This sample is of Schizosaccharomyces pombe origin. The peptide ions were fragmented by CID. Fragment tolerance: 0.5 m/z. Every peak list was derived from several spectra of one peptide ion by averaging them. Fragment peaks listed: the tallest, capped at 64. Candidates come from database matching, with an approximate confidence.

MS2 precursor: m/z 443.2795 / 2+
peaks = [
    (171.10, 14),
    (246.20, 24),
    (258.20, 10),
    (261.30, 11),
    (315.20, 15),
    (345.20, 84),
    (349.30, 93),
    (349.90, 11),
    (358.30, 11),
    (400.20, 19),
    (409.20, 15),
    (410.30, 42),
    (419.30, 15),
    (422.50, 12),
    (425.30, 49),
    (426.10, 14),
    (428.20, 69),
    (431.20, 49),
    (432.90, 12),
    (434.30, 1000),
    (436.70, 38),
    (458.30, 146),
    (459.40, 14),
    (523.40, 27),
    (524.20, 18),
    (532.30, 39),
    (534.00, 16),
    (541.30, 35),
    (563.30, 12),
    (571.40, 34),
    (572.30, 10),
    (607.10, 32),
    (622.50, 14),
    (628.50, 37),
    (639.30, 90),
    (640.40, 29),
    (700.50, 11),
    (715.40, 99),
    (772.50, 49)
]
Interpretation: IGSGLIVAR
Posterior probability: 0.99
Modifications: none
Chemical formula: C39H72N12O11
Taxon: Schizosaccharomyces pombe
Peaks accounted for: 246.20: y2, 345.20: y3, 349.30: y7-H2O++, 410.30: b5-H2O, 428.20: b5, 434.30: parent-H2O++, 458.30: y4, 459.40: y4 isotope, 523.40: b6-H2O, 541.30: b6, 571.40: y5, 572.30: y5 isotope, 628.50: y6, 640.40: b7, 715.40: y7, 772.50: y8